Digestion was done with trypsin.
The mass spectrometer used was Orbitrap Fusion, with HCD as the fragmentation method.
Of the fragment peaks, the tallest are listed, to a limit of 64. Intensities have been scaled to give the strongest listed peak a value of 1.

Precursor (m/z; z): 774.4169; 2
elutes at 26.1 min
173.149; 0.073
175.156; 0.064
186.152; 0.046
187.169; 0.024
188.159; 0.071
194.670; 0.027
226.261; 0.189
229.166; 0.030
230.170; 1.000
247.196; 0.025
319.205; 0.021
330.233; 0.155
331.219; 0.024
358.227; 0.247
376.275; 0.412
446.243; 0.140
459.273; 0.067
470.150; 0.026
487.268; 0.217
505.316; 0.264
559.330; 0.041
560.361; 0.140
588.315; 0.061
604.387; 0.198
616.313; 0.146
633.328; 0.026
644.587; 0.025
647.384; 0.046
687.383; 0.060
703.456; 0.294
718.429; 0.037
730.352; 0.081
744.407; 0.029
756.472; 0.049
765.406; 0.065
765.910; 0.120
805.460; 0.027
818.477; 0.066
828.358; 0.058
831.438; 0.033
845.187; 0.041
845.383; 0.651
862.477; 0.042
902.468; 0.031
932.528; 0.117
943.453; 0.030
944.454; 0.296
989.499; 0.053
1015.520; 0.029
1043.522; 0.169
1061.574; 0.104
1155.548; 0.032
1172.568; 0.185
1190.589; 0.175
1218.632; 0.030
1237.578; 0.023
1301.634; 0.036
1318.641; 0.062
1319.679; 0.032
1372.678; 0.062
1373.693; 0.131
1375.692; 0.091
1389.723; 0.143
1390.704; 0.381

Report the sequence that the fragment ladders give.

Converting the precursor at m/z 774.4169 (2+) to neutral mass gives 1546.819 Da.

Stepping through the y ions from the C-terminus, beginning from water plus a proton (19.018):
y1 376.275: +357.257 = K(+229.16)
y2 505.316: +129.041 = E
y3 604.387: +99.071 = V
y4 703.456: +99.069 = V
y5 818.477: +115.021 = D
y6 932.528: +114.051 = N
y7 1061.574: +129.046 = E
From the last y ion up to MH+: 486.25 = possibly C(+57.02) + P, or E + Q, after taking off the terminal +229.16 (order not shown)

b ladder (N-terminus first), start = proton (1.007):
b1 358.227: +357.220 = Q with the terminal +229.16
b2 487.268: +129.041 = E
b3 616.313: +129.045 = E
b4 730.352: +114.039 = N
b5 845.383: +115.031 = D
b6 944.454: +99.071 = V
b7 1043.522: +99.068 = V
b8 1172.568: +129.046 = E
Between the last b ion and the whole peptide (MH+ - H2O): 357.25 = K(+229.16)

Spectrum assigned to [+229.1629]-QEENDVVEK[+229.1629] (calc. 1546.824 Da).

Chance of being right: 99%
Annotated peaks: 376.275 -> y1; 505.316 -> y2; 604.387 -> y3; 703.456 -> y4; 818.477 -> y5; 932.528 -> y6; 1061.574 -> y7; 1190.589 -> y8; 358.227 -> b1; 487.268 -> b2; 616.313 -> b3; 730.352 -> b4; 845.383 -> b5; 944.454 -> b6; 1043.522 -> b7; 1172.568 -> b8; 828.358 -> b5-NH3; 1155.548 -> b8-NH3; 330.233 -> a1; 459.273 -> a2; 588.315 -> a3; 1015.520 -> a7; 765.406 -> p-H2O++; 765.910 -> p-NH3++; 230.170 -> cleaved tag